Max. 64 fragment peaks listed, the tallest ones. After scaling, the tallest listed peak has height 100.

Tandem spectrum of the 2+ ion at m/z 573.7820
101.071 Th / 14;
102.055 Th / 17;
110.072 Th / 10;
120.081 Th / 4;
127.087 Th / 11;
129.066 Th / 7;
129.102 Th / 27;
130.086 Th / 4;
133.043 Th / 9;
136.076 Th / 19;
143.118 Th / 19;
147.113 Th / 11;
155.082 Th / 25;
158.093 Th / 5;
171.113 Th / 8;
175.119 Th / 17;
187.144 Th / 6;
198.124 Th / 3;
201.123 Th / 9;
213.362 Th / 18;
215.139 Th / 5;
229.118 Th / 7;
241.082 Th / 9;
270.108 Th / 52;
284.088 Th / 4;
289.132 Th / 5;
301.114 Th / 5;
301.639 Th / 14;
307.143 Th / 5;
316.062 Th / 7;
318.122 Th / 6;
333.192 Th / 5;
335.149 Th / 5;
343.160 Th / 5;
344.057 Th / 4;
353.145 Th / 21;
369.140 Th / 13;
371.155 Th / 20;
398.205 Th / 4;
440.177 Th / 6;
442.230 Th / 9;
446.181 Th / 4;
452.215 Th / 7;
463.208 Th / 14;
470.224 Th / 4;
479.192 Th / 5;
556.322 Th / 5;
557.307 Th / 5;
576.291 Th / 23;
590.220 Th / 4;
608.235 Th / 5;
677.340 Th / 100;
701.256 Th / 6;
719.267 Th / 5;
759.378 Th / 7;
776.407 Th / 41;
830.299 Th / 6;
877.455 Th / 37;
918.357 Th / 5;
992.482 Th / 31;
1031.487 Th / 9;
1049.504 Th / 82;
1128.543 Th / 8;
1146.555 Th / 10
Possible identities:
1) PGDTVTLQC[Carbamidomethyl]R (almost certain, 99%)
Calculated mass: 1145.5499 Da; Precursor error: -0.4 ppm; Cleavages seen: 9 of 9; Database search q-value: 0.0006; Order not shown by the fragments: none
Fragment matches:
ion	m/z
Imm-Q	101.071
a2	127.087
Imm-C(cam)	133.043
b2	155.082
y1-NH3	158.093
y1	175.119
TL-CO internal	187.144
TV internal	201.123
TL internal	215.139
b3	270.108
y2-NH3	318.122
y2	335.149
a4	343.160
b4-H2O	353.145
b4	371.155
a5	442.230
y3-NH3	446.181
b5-H2O	452.215
y3	463.208
b5	470.224
y4	576.291
y5	677.340
y6-NH3	759.378
y6	776.407
y7	877.455
y8	992.482
y9-H2O	1031.487
y9	1049.504
parent	1146.555

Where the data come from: The sample derives from Xenopus laevis. Stage NF60 calvaria cleaned with collagenase/trypsin and dried, chondroitinase-treated, then extracted sequentially with 4 M guanidine (E1) and 0.5 M EDTA (E2). SP3 cleanup and trypsin digestion, reversed-phase nanoLC on UltiMate 3000 with Q Exactive HF-X, HCD. Sample conditions: material: calvaria bone (frontoparietal); time: stage NF60 (metamorphic tadpole). Protein cleavage by trypsin. Acquisition was done on Q Exactive HF-X. Where isotope peaks gave a fragment's charge, it was converted to its singly charged m/z.